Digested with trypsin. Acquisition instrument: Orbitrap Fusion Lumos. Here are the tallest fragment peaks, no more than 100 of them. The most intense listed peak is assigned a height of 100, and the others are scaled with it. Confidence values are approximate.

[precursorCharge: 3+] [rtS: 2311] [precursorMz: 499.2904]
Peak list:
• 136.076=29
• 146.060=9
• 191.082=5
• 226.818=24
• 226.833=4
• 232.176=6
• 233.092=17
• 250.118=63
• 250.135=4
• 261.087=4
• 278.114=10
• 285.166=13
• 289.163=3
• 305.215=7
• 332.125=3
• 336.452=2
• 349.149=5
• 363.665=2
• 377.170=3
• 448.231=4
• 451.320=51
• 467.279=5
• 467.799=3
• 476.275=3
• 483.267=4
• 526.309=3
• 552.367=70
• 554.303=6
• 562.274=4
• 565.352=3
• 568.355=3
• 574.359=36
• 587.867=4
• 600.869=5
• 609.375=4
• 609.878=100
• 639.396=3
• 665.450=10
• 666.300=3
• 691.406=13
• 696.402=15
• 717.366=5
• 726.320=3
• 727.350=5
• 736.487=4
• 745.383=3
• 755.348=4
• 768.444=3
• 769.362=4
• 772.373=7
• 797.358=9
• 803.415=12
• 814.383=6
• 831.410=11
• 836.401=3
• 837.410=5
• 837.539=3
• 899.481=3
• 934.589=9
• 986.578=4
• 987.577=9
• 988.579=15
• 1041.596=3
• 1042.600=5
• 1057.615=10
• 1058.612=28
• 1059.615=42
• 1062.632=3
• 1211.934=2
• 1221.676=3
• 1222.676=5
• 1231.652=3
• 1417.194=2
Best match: NYAGRPTALTK[+304.2071] (prob. 99%)
Theoretical neutral mass: 1494.8479 Da; Error: +1.0 ppm; Explained intensity: 60%; Backbone bonds with an ion: 9 of 10
Identified fragments: 609.878 y(9)++; 552.367 y(2); 250.118 a(2); 451.320 y(1); 574.359 y(8)++; 136.076 imm Y; 691.406 y(10)++; 285.166 int. AGR; 803.415 a(8); 831.410 b(8); 665.450 y(3); 278.114 b(2); 934.589 y(6); 305.215 intact tag; 814.383 b(8)-NH3; 349.149 b(3); 600.869 y(9)-H2O++; 261.087 b(2)-NH3; 562.274 b(5); 736.487 y(4); 448.231 int. YAGR; 467.799 y(6)++; 837.539 y(5); 565.352 y(8)-H2O++; 332.125 b(3)-NH3